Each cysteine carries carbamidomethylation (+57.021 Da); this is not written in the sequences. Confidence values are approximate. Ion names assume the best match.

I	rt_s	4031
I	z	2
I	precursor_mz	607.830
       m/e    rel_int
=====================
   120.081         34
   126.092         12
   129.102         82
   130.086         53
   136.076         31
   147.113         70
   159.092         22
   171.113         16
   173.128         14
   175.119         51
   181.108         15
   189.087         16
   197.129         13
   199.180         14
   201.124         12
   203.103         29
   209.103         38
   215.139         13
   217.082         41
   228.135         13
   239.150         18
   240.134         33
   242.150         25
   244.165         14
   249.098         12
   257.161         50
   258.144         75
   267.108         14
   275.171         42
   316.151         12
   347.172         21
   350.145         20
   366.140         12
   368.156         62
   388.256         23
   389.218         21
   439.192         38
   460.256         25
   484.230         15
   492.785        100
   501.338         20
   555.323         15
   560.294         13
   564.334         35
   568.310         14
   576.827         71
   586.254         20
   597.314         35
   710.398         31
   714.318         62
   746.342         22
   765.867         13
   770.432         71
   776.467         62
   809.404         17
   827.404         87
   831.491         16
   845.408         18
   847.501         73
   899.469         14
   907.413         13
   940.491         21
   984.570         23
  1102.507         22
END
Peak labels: 147.113 (y1), 275.171 (y2), 388.256 (y3), 501.338 (y4), 776.467 (y6), 847.501 (y7), 984.570 (y8), 492.785 (y8++), 368.156 (b3), 439.192 (b4), 586.254 (b5), 714.318 (b6), 827.404 (b7), 940.491 (b8), 129.102 (y1-H2O), 130.086 (y1-NH3), 257.161 (y2-H2O), 258.144 (y2-NH3), 350.145 (b3-H2O), 203.103 (a2), 181.108 (HA-CO internal), 209.103 (HA internal), 242.150 (QL internal), 249.098 (EH-H2O internal), 267.108 (EH internal), 347.172 (AFQ internal), 389.218 (FQL internal), 460.256 (AFQL internal), 484.230 (HAFQ internal), 120.081 (Imm-F)
Candidates: {"TEHAFQLIQK": 0.99}
Intensity explained: 61% | Backbone bonds with an ion: 8 of 9 | Protein match: Erythroid differentiation-related factor 1 (EDRF1, Q3B7T1) | Position in protein: 1114-1123 | Taxon: Homo sapiens | Measured neutral mass: 1213.645 Da | Stretches of unproven order: T1-E2

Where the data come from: Organism(s): Homo sapiens. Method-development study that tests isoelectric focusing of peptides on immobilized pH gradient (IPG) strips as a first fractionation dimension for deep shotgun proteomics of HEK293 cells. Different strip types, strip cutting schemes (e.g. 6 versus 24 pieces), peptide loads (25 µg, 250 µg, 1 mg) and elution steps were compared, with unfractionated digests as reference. Sample details: run type: fraction series; strain: HEK293; material: cells; dose: 250 µg peptide; fraction: 06. Proteins were proteolysed with trypsin. The spectra were recorded with HCD fragmentation.